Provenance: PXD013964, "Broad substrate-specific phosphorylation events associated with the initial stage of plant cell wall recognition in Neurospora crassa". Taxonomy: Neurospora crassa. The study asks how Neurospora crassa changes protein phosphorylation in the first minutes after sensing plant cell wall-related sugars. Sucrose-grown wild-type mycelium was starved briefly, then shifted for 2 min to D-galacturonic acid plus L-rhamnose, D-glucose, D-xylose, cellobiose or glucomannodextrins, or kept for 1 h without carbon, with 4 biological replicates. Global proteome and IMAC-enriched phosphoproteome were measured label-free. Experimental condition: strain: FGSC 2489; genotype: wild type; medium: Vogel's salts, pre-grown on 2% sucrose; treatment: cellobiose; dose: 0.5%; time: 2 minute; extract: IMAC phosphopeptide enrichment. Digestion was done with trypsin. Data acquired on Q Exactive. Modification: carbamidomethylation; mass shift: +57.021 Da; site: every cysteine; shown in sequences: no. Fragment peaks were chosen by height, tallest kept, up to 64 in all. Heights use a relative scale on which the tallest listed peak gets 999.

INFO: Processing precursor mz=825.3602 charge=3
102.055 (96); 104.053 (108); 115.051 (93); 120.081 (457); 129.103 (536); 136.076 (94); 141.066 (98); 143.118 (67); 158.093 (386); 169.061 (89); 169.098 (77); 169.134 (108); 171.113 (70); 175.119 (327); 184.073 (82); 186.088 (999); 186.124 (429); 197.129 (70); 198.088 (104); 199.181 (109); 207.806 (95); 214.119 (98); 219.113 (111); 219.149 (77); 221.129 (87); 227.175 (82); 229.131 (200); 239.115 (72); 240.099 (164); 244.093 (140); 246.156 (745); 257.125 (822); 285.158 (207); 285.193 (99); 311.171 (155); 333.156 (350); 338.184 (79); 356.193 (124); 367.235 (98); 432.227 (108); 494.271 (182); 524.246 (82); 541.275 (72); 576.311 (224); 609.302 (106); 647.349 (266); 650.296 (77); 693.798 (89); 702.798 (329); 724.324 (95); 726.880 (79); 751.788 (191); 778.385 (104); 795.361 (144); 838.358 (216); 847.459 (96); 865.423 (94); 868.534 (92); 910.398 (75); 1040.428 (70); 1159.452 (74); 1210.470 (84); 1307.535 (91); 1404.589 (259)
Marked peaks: immonium M (104.05) | immonium F (120.08) | int(AV-28) (143.12) | a2 (158.09) | b2-17 (169.06) | int(AV) (171.11) | y1 (175.12) | b2 (186.09) | int(GK) (186.12) | int(VN) (214.12) | int(AF) (219.11) | a3 (229.13) | b3-18 (239.12) | b3-17 (240.10) | y2 (246.16) | b3 (257.13) | int(AVN) (285.16) | int(VGK) (285.19) | int(NAF) (333.16) | b4-18 (338.18) | b4 (356.19) | y4 (432.23) | b6-17 (524.25) | b6 (541.28) | y6 (650.30) | y14-98^2 (702.80) | y14^2 (751.79) | y16-98^2 (795.36) | y8 (838.36) | y10 (1040.43) | y13-98 (1307.54) | y14-98 (1404.59)
Candidate peptides: {"NAAVNAFVGKPPST[Phospho]SDGMSMADAR": "35%", "NAAVNAFVGKPPS[Phospho]TSDGMSMADAR": "35%", "NAAVNAFVGKPPSTS[Phospho]DGMSMADAR": "20%"}
Positional isomers that this scan does not fully resolve.
From protein: WSC-1 (wsc-1, V5IKT6) | Protein positions: 246-269 | Observed mass: 2473.059 Da